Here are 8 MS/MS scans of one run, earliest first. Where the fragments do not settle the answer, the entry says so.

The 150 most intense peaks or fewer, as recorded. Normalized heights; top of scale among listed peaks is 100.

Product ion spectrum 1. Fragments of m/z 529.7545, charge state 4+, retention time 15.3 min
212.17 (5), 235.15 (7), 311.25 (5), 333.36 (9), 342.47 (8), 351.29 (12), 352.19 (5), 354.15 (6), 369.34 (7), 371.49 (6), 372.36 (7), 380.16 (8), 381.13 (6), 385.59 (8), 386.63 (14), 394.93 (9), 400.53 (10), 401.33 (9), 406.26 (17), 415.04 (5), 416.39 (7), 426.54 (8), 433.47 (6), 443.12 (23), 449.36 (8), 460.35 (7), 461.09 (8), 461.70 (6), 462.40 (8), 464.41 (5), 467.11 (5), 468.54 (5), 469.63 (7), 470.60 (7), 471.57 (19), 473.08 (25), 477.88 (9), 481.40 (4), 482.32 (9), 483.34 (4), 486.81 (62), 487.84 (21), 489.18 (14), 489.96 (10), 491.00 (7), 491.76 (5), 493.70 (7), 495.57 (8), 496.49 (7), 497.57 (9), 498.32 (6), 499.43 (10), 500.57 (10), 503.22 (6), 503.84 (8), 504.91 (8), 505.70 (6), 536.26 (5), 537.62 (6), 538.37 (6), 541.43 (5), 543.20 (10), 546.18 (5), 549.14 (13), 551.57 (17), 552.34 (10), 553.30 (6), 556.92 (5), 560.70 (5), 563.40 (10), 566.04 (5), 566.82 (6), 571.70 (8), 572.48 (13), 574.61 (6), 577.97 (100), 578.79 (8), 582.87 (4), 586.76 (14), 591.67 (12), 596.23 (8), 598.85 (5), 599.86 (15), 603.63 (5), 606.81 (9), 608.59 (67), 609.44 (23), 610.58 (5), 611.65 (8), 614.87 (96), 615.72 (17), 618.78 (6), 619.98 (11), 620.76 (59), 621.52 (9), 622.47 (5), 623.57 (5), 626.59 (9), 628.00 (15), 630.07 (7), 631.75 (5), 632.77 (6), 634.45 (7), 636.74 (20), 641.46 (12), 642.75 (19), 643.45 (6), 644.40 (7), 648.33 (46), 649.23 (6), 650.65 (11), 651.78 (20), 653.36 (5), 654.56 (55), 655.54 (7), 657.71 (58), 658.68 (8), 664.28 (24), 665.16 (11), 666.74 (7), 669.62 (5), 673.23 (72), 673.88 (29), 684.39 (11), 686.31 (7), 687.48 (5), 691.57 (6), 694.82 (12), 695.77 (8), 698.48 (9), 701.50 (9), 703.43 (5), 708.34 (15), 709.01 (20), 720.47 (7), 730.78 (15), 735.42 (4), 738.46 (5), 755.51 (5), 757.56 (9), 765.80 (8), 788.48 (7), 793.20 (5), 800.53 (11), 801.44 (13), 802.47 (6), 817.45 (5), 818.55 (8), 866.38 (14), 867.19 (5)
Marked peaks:
* 333.36 = y3
* 351.29 = b6²⁺
* 551.57 = y9²⁺
* 572.48 = b10²⁺
* 577.97 = y15³⁺
* 608.59 = y10²⁺
* 620.76 = y16³⁺
* 650.65 = b11²⁺
* 673.23 = y11²⁺
* 708.34 = y12²⁺
* 817.45 = y7
Best hit: (fo)-KTQSNNAENKRPEEETGR
ID confidence: less likely
Other candidates: KTQS(fo)NNAENKRPEEETGR - less likely; KT(fo)QSNNAENKRPEEETGR - less likely; K(fo)TQSNNAENKRPEEETGR - less likely
Too few site-determining ions to place the modification firmly.

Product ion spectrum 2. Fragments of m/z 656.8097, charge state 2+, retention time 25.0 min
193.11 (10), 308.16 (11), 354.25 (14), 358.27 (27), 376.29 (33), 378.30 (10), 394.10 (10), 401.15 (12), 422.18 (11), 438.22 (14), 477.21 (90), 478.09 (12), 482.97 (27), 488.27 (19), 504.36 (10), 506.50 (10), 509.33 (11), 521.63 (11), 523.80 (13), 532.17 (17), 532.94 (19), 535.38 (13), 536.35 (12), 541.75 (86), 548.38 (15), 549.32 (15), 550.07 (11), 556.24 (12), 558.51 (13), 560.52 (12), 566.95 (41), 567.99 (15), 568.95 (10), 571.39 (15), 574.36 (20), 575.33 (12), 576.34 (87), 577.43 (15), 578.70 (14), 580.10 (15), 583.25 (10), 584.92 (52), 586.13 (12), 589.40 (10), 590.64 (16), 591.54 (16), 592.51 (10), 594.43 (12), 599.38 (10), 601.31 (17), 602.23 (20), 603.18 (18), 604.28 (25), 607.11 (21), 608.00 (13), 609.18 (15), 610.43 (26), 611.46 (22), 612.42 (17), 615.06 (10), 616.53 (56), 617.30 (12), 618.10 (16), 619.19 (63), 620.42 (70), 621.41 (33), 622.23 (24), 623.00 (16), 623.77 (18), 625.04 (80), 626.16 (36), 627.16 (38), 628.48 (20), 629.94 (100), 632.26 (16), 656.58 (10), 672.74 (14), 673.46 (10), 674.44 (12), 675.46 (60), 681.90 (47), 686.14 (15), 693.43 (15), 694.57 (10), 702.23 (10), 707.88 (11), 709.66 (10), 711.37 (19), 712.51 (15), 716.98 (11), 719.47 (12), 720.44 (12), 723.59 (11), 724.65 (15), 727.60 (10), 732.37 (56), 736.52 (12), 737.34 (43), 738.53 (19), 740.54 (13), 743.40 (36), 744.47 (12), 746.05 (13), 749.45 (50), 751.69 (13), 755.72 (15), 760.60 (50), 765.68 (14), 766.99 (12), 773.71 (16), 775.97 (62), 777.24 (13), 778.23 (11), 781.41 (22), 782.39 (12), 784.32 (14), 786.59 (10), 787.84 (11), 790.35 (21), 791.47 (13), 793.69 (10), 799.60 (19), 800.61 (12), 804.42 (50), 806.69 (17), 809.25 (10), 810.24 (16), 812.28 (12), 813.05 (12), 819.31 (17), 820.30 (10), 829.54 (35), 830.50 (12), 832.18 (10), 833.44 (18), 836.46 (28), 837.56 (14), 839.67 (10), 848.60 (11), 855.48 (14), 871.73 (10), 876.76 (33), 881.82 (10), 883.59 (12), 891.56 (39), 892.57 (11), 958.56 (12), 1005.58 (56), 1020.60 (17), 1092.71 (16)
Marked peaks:
* 193.11 = a1
* 308.16 = b2
* 376.29 = y4
* 422.18 = b3
* 477.21 = y5
* 478.09 = y5 M+1
* 576.34 = y6
* 577.43 = y6 M+1
* 675.46 = y7
* 737.34 = b6
* 738.53 = b6 M+1
* 804.42 = y8
* 836.46 = b7
* 837.56 = b7 M+1
* 891.56 = y9
* 892.57 = y9 M+1
* 1005.58 = y10
Best hit: (cam)-YSNSEVVTGSGR
ID confidence: more likely than not

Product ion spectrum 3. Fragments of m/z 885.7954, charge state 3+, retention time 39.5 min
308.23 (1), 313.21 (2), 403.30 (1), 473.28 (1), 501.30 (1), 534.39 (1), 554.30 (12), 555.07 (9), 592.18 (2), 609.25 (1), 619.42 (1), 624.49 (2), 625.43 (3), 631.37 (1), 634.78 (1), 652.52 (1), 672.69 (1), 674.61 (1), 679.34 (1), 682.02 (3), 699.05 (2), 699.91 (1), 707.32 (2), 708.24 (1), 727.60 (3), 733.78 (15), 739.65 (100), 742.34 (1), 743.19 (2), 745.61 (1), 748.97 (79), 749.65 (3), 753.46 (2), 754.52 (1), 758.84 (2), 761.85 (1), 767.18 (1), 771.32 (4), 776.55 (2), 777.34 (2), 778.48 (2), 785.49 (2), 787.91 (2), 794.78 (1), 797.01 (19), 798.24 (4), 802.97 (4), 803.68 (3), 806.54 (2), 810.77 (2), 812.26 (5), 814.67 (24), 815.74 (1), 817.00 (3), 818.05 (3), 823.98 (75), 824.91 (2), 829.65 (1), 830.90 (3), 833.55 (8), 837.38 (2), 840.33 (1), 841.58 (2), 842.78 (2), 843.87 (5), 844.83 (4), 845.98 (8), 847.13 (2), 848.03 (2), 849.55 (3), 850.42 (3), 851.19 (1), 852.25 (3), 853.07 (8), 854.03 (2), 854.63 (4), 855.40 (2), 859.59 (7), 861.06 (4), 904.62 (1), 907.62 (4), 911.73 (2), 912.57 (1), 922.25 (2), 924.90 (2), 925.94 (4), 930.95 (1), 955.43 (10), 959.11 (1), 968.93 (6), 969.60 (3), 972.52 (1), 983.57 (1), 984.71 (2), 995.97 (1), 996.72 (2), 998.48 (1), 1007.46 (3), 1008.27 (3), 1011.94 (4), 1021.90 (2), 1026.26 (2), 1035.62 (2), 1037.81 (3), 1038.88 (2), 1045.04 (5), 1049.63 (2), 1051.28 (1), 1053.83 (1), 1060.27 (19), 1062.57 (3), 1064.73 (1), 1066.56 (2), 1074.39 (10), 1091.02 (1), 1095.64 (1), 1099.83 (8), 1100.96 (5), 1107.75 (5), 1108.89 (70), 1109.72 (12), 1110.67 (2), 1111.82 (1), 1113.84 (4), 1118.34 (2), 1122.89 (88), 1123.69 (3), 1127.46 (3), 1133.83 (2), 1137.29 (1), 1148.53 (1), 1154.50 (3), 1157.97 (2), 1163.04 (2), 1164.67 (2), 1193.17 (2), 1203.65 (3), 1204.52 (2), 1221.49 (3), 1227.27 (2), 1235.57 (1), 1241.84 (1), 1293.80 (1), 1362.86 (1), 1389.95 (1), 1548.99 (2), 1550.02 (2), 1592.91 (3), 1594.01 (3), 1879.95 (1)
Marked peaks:
* 554.30 = y11²⁺
* 624.49 = b12²⁺
* 733.78 = y22-H2O³⁺ or y22-NH3³⁺
* 739.65 = y22³⁺
* 797.01 = y16²⁺
* 814.67 = b16-H2O²⁺ or y24³⁺
* 854.63 = y9
* 861.06 = y17²⁺
* 911.73 = y18²⁺
* 955.43 = y19²⁺
* 1060.27 = y21²⁺
* 1062.57 = b21²⁺
* 1099.83 = y22-H2O²⁺
* 1107.75 = y11
* 1108.89 = y22²⁺
* 1592.91 = y16
* 1594.01 = y16 M+1
Best hit: (fo)-VSPQPPLSTKPSTAEPRPPAGEAQGK
ID confidence: less likely
Other candidates: VS(fo)PQPPLSTKPSTAEPRPPAGEAQGK - less likely
Too few site-determining ions to place the modification firmly.

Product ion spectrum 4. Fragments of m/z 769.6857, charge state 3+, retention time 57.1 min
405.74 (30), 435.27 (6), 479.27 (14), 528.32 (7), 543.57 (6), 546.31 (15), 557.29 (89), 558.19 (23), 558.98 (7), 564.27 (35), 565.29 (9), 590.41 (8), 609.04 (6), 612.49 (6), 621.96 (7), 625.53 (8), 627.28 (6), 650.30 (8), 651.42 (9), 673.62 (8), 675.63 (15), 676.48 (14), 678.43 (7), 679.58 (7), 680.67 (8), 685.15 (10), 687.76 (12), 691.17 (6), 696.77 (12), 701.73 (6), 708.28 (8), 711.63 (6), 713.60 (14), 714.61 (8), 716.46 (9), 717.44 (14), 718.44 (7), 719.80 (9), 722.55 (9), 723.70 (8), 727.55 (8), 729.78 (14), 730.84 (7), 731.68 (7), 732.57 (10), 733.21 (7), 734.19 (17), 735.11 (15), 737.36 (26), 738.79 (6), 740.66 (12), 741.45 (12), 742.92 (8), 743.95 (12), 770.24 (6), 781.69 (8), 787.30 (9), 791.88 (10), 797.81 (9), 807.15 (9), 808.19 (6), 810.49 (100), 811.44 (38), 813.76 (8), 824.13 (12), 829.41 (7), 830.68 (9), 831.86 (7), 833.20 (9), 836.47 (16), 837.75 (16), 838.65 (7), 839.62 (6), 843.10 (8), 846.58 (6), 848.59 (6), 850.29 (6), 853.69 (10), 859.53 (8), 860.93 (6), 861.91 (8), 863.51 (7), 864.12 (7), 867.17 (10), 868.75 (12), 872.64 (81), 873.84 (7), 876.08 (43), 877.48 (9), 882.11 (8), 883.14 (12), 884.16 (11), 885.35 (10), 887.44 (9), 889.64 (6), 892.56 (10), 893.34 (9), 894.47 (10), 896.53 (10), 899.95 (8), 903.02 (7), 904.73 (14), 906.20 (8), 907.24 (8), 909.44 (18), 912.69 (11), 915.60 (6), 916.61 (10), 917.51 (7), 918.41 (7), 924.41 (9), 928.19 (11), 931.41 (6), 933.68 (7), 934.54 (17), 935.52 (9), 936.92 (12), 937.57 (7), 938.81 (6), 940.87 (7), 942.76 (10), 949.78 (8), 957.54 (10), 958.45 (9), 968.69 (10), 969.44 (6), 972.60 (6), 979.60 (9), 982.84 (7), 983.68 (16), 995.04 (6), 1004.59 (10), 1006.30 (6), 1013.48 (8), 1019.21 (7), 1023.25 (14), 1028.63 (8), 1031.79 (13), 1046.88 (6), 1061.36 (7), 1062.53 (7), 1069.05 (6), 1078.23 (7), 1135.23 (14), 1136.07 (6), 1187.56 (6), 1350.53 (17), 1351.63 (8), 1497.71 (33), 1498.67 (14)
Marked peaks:
* 405.74 = y8²⁺
* 435.27 = b4
* 479.27 = y9²⁺
* 557.29 = y5
* 558.19 = y5 M+1
* 564.27 = b5
* 565.29 = b5 M+1
* 651.42 = y13²⁺
* 797.81 = b15²⁺
* 810.49 = y8
* 811.44 = y8 M+1
* 824.13 = y16²⁺
* 872.64 = y17²⁺
* 876.08 = b17²⁺
* 924.41 = b18²⁺
* 936.92 = y18²⁺
* 957.54 = y9
* 972.60 = y19²⁺
* 1023.25 = y20²⁺
* 1028.63 = y10
* 1350.53 = b13
* 1351.63 = b13 M+1
* 1497.71 = b14
* 1498.67 = b14 M+1
Best hit: DFTAEPTEN(deam)GSEAFPGVPSPTR
ID confidence: more likely than not

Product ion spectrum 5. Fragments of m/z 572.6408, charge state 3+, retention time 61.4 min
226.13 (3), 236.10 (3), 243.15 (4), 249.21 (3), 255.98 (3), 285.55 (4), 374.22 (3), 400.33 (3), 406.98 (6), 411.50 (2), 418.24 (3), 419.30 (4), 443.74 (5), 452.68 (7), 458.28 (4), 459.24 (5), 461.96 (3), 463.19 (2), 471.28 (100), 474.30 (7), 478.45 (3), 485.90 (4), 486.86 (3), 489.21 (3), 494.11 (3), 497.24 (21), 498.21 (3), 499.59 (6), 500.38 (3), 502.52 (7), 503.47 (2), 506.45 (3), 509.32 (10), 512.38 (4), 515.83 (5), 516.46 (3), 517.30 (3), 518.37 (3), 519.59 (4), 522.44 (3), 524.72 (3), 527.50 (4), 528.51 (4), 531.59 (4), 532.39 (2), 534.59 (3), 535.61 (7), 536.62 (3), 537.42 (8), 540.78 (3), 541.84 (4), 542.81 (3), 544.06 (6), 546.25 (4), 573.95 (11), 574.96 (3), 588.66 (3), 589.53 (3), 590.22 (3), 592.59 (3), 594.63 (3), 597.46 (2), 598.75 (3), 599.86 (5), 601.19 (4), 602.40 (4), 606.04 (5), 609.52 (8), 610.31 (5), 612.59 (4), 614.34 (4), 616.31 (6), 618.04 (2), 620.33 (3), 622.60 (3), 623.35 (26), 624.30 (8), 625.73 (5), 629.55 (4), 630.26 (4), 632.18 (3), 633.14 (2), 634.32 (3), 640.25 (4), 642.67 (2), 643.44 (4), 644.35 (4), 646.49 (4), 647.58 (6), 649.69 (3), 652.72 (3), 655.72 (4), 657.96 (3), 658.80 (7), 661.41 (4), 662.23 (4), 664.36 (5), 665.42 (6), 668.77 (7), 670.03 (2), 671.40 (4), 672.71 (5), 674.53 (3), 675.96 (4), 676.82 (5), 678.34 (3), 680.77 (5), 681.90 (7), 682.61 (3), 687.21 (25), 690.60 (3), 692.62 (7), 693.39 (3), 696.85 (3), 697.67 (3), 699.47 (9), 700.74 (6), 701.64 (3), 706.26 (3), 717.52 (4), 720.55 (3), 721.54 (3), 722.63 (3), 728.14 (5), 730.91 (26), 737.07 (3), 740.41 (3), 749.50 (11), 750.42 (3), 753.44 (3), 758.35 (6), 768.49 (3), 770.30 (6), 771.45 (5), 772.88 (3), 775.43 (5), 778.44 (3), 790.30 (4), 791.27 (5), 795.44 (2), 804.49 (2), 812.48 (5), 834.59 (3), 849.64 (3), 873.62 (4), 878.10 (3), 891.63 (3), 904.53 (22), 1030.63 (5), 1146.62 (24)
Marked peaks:
* 374.22 = y3
* 471.28 = y4
* 509.32 = b8²⁺
* 623.35 = b10²⁺
* 687.21 = y11²⁺
* 699.47 = y6
* 730.91 = y12²⁺
* 775.43 = b6
* 812.48 = y7
* 904.53 = b7
* 1146.62 = b9
Best hit: (fo)-NLSYRLELEVPQAR
ID confidence: highly likely
Modifications: formylation on the N-terminus
Order not shown by the fragments: N1-L2, Y4-L6, Q12-R14

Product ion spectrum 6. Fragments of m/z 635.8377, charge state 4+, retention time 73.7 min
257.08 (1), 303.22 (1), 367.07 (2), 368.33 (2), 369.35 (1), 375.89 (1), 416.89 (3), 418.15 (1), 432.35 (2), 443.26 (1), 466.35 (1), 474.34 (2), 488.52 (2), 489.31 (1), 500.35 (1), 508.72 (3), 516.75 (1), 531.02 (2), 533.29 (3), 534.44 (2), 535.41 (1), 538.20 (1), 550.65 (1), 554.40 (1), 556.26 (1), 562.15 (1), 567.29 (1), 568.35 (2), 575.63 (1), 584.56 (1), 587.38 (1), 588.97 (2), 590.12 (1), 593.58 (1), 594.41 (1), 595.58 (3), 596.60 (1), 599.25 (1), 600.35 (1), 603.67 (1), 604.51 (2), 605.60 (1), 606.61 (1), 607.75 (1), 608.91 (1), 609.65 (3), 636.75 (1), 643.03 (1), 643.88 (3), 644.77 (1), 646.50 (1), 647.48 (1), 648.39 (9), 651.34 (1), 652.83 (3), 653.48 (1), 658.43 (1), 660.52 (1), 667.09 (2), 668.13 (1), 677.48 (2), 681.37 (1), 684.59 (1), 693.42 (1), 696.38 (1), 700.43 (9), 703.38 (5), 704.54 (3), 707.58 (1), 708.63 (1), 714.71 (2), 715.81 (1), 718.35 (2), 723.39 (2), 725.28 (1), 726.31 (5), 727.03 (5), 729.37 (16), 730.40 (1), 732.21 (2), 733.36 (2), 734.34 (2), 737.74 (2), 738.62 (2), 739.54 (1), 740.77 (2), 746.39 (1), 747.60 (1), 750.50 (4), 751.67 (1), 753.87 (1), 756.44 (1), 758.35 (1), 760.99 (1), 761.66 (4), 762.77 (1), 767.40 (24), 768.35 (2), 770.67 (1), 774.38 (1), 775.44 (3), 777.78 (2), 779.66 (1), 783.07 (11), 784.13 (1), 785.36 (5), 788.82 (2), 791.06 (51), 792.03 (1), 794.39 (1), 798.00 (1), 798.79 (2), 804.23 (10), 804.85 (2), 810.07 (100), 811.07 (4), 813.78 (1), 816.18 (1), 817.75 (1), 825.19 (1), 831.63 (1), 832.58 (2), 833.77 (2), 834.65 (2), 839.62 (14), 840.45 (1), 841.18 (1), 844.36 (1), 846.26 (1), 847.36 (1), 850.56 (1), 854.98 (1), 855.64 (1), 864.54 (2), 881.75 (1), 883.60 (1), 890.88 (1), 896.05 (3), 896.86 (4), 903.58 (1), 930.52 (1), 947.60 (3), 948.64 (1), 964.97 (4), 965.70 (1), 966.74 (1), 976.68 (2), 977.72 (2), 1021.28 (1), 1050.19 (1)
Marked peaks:
* 416.89 = y6²⁺
* 474.34 = y7²⁺
* 488.52 = y3
* 531.02 = y8²⁺
* 648.39 = y4
* 700.43 = y17³⁺
* 729.37 = y18³⁺
* 750.50 = b8
* 751.67 = b8 M+1
* 767.40 = y19³⁺
* 783.07 = y12²⁺
* 791.06 = y20³⁺
* 804.23 = y21-H2O³⁺ or y21-NH3³⁺
* 810.07 = y21³⁺
* 832.58 = y6
* 839.62 = y13²⁺
* 896.05 = y14²⁺
* 947.60 = y7
* 948.64 = y7 M+1
Best hit: LGANSGLHIIIFDEIDAIC(cam)K(cam)QR
ID confidence: more likely than not

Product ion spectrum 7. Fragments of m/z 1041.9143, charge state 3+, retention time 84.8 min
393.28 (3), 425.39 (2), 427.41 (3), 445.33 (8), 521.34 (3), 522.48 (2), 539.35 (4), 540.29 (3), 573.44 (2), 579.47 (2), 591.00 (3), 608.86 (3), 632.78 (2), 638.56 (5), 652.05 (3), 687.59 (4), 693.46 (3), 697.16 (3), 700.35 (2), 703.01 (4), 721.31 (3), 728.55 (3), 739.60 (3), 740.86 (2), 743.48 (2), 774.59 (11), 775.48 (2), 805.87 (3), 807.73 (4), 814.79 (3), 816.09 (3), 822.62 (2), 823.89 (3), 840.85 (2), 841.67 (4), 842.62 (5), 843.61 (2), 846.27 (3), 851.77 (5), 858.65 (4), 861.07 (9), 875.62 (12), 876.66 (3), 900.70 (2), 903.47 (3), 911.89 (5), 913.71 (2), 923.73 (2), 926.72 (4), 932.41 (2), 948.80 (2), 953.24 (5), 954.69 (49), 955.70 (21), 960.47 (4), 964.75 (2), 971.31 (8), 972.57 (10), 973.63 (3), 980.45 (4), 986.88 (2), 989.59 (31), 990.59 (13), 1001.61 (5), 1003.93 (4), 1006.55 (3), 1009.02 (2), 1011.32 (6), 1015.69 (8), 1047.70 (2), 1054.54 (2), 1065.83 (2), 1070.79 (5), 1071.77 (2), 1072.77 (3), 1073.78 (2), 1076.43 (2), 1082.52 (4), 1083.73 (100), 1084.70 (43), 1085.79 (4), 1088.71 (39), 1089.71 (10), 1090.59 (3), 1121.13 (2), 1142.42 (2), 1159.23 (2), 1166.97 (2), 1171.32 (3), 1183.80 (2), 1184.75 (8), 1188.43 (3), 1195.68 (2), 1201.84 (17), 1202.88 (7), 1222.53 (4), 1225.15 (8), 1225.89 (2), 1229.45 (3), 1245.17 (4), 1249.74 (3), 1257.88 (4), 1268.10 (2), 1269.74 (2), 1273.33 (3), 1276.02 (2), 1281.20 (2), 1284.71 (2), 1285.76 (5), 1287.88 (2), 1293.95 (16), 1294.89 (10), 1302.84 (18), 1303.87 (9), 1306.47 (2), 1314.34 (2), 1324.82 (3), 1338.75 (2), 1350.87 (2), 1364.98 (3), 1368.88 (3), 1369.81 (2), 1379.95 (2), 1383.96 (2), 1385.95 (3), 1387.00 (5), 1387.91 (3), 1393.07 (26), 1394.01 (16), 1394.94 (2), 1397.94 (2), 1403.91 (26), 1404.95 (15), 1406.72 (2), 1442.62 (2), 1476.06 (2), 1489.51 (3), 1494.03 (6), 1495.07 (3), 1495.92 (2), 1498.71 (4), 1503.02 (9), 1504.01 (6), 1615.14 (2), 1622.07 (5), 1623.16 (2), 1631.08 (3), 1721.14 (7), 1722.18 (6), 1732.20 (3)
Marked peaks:
* 425.39 = b4-H2O
* 427.41 = y5-H2O
* 445.33 = y5
* 573.44 = y6
* 687.59 = y7
* 728.55 = b6
* 774.59 = y8
* 775.48 = y8 M+1
* 816.09 = y16²⁺
* 841.67 = b7
* 861.07 = b15²⁺
* 875.62 = y9
* 876.66 = y9 M+1
* 954.69 = b8
* 955.70 = b8 M+1
* 972.57 = y19²⁺ or y10-NH3
* 989.59 = y10
* 990.59 = y10 M+1
* 1083.73 = b9
* 1084.70 = b9 M+1
* 1088.71 = y11
* 1089.71 = y11 M+1
* 1183.80 = y12-H2O
* 1184.75 = y12-NH3
* 1201.84 = y12
* 1202.88 = y12 M+1
* 1293.95 = b11
* 1294.89 = b11 M+1
* 1302.84 = y13
* 1303.87 = y13 M+1
* 1368.88 = b25²⁺
* 1393.07 = b12
* 1394.01 = b12 M+1
* 1403.91 = y14
* 1404.95 = y14 M+1
* 1494.03 = b13
* 1495.07 = b13 M+1
* 1503.02 = y15
* 1504.01 = y15 M+1
* 1622.07 = b14
* 1623.16 = b14 M+1
* 1631.08 = y16
* 1721.14 = b15
* 1722.18 = b15 M+1
Best hit: (fo)-TLTVERLLEPLVTQVTTLVNTSNKGPSGK
ID confidence: more likely than not

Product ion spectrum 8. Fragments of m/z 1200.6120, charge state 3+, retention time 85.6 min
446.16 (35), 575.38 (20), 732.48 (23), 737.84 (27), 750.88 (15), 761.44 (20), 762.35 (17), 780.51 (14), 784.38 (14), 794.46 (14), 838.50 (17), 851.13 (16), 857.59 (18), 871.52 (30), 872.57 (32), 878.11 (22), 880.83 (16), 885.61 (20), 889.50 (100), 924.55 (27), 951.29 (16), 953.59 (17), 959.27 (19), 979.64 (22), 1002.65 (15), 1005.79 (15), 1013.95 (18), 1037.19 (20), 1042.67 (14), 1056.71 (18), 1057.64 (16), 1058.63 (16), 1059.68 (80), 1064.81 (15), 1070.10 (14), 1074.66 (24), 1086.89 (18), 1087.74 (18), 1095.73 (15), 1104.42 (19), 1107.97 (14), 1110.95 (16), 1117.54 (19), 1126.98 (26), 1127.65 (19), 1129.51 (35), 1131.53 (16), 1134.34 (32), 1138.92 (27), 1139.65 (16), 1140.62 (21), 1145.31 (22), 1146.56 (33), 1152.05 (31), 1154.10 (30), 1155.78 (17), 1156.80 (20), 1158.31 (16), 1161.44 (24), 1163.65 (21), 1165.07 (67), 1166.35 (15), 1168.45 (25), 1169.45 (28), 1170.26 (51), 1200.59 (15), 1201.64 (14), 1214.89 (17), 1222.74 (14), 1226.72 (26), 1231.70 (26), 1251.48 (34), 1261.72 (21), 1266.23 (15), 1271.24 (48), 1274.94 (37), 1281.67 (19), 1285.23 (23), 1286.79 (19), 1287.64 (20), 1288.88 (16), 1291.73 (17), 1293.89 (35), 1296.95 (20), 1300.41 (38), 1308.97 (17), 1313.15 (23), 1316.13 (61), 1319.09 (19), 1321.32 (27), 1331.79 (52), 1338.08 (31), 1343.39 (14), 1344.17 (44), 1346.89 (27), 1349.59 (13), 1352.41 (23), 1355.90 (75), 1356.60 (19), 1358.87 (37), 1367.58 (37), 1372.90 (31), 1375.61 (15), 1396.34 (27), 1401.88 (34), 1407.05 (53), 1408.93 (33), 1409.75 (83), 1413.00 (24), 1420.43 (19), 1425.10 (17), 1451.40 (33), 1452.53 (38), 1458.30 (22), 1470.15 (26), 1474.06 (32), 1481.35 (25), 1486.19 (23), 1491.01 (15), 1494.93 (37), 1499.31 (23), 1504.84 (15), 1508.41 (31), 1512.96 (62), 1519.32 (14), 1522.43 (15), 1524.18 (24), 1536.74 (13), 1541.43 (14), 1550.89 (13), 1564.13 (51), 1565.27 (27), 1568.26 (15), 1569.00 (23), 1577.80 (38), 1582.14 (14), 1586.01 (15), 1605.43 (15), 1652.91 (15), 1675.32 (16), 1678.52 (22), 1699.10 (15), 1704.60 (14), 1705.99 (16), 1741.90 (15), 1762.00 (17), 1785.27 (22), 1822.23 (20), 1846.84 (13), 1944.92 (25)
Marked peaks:
* 446.16 = y4
* 575.38 = y5
* 761.44 = y6
* 871.52 = b9-H2O or y7-H2O
* 889.50 = y7 or b9
* 951.29 = y17²⁺
* 1002.65 = y8
* 1059.68 = y9
* 1117.54 = b11
* 1214.89 = b24²⁺
* 1271.24 = b25²⁺
* 1286.79 = y11
* 1287.64 = b13
* 1356.60 = y25²⁺ or b27²⁺
* 1358.87 = b14
* 1413.00 = y26²⁺
* 1420.43 = b28²⁺
* 1577.80 = b30²⁺
Best hit: GVGVNEYGLPMAVAQ(deam)VLSQSLAQNLGIQWEPSSR
ID confidence: less likely
Other candidates: GVGVNEYGLPMAVAQVLSQ(deam)SLAQNLGIQWEPSSR - less likely; GVGVNEYGLPMAVAQVLSQSLAQ(deam)NLGIQWEPSSR - less likely
Too few site-determining ions to place the modification firmly.

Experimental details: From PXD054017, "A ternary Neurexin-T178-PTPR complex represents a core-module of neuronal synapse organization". Species listed for the study: Mus musculus and Rattus norvegicus. Multi-epitope affinity purifications with many antibodies against synaptic proteins, using solubilized mouse brain membranes, were analysed by label-free MS to map trans-synaptic protein networks; IgG and target-knockout APs serve as negative controls. Knockdown of the tetraspanin T178B in cultured neurons tested its role in the Neurexin-T178-PTPR core module. Protein digestion was performed with trypsin. Fragments were measured at unit resolution, so match them within 0.5 m/z.